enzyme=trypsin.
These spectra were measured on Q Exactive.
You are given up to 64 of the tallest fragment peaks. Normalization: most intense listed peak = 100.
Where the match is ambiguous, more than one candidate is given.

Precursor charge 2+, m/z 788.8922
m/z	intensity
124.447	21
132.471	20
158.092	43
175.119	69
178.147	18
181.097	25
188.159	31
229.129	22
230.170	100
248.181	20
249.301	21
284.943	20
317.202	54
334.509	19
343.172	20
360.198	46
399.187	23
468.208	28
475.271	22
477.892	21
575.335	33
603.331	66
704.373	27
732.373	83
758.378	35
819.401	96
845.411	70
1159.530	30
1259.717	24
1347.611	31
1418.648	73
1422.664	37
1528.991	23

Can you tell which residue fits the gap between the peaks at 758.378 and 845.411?
The residue mass of serine (S) is 87.032, which matches the gap of 87.033.

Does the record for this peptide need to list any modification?
Yes, the peptide bears a TMT 6/10/11-plex tag on the N-terminus.

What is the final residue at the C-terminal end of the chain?
That is arginine (R).

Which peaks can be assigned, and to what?
y1 (175.12); y3 (360.20); y7 (758.38); y8 (845.41); y11 (1159.53); b1 (317.20); b3 (475.27); b4 (603.33); b5 (732.37); b6 (819.40); y1-NH3 (158.09); y2-NH3 (229.13); y3-NH3 (343.17); a4 (575.34); a5 (704.37); int(PTAE) (399.19); intact tag (230.17)

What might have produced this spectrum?
(tmt)-STGQESPTAENAR, probability 0.99

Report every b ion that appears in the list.
b1, b3, b4, b5 and b6.